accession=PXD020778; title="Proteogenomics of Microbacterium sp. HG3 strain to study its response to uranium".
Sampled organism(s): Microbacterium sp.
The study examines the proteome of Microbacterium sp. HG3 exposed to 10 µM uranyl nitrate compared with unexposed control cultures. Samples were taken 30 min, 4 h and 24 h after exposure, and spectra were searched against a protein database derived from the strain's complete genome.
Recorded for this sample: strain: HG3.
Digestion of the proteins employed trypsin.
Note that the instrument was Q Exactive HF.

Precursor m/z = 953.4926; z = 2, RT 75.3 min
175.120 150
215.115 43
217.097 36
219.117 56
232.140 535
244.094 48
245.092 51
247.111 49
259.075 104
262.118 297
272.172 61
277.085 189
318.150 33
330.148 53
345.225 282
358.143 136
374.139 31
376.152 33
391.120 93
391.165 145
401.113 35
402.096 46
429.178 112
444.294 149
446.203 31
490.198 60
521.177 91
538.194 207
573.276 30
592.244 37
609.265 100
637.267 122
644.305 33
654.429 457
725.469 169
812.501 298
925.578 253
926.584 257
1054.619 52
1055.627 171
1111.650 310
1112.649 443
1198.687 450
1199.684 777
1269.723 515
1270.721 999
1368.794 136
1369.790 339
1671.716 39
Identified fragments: 175.12 [y1], 232.14 [y2], 345.23 [y3], 444.29 [y4], 654.43 [y6], 725.47 [y7], 812.50 [y8], 925.58 [y9], 1054.62 [y10], 1111.65 [y11], 1198.69 [y12], 1269.72 [y13], 1368.79 [y14], 262.12 [b2], 391.17 [b3], 538.19 [b4], 637.27 [b5], 215.12 [y2-NH3], 245.09 [b2-NH3], 374.14 [b3-NH3], 521.18 [b4-NH3], 644.31 [b6-CH4SO], 219.12 [M[Oxidation]V-CO internal], 244.09 [NE internal], 247.11 [M[Oxidation]V internal], 259.08 [EM[Oxidation]-H2O internal], 277.09 [EM[Oxidation] internal], 318.15 [M[Oxidation]VA internal], 358.14 [EM[Oxidation]V-H2O internal], 376.15 [EM[Oxidation]V internal], 490.20 [NEM[Oxidation]V internal], 926.58 [y9 isotope]
Peptide matches:
1) FNEM[Oxidation]VASGELSAPIVIGR - 99%
Modifications: oxidation on M4
Formula: C83H136N22O27S
Monoisotopic mass: 1904.9666 Da
Error: +2.1 ppm
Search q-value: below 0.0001